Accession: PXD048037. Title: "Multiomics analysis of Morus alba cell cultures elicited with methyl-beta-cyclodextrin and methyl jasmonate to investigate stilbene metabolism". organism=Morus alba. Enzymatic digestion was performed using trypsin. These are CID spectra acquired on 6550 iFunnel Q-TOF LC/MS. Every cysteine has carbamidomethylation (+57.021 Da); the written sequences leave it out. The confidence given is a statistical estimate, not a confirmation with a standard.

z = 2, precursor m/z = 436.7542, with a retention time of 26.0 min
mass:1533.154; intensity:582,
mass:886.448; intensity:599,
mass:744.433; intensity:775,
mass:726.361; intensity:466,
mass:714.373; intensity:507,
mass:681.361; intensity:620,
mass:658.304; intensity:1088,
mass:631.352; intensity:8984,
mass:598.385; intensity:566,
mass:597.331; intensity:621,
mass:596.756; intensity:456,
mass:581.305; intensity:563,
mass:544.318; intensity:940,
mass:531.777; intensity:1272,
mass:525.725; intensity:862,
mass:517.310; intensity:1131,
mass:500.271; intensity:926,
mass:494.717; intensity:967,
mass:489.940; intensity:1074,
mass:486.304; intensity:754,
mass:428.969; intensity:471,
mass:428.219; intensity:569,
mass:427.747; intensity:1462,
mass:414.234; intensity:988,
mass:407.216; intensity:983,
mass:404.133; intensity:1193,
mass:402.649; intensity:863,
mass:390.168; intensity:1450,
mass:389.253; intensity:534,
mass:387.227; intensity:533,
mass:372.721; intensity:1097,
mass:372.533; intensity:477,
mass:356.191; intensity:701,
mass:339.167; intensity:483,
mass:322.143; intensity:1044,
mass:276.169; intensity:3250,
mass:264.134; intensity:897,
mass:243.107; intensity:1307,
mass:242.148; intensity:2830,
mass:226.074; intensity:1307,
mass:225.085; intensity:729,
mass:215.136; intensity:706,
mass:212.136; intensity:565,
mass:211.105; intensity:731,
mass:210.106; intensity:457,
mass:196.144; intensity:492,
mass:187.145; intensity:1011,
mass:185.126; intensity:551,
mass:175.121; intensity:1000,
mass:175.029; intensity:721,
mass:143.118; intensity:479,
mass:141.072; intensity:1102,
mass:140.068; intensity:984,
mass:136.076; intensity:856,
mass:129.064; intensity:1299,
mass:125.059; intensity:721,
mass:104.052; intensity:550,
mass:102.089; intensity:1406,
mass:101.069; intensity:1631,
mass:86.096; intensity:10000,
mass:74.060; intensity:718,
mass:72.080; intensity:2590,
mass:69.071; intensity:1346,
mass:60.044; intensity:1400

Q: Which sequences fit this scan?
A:
1) AAVNQLTR	probable

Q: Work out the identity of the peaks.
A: V immonium 72.080; T immonium 74.060; L/I immonium 86.096; y1 175.121; b3 242.148; internal-NQ 243.107; y2 276.169; b4-NH3 339.167; b4 356.191; y3 389.253; precursor-H2O 2+ 427.747; y4 517.310; b6 597.331; y5 631.352; b7-NH3 681.361

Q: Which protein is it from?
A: Tropinone reductase-like protein (L484_010006, W9QFZ8, Morus notabilis), residues 170 to 177.

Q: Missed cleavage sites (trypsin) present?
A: Zero.